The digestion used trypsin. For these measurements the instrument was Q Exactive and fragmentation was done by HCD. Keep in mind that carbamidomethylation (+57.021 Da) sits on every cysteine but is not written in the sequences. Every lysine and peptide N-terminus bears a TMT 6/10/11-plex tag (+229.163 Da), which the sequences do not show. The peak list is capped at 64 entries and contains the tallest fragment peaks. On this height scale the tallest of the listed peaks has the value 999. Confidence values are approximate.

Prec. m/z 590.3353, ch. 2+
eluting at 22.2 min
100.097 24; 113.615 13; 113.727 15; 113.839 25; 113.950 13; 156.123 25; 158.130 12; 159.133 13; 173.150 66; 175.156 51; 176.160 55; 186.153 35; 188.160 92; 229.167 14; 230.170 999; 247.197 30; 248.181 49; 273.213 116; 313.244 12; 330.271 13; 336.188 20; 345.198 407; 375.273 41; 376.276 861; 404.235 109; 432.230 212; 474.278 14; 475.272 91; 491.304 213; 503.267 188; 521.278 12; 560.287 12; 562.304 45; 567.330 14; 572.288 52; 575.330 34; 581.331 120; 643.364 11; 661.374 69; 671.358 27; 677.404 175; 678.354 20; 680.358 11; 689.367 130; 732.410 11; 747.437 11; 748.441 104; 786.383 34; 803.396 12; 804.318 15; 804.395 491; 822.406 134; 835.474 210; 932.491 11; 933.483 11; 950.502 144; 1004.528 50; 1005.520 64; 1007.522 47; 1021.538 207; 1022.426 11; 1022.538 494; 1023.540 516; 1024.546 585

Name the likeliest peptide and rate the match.
  DSASVDK (prob. 0.98)

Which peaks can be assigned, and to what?
cleaved tag at 230.170; b1 at 345.198; y1 at 376.276; a2 at 404.235; b2 at 432.230; y2-NH3 at 474.278; a3 at 475.272; y2 at 491.304; b3 at 503.267; b4-H2O at 572.288; parent-H2O²⁺ at 581.331; a5 at 661.374; b5-H2O at 671.358; y4 at 677.404; b5 at 689.367; y5 at 748.441; b6-H2O at 786.383; b6 at 804.395; y6 at 835.474

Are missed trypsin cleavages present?
Count: 0.

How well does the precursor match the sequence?
The calculated value is m/z 590.3347, and the resulting error is +1.0 ppm.

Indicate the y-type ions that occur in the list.
y1, y2, y4, y5 and y6.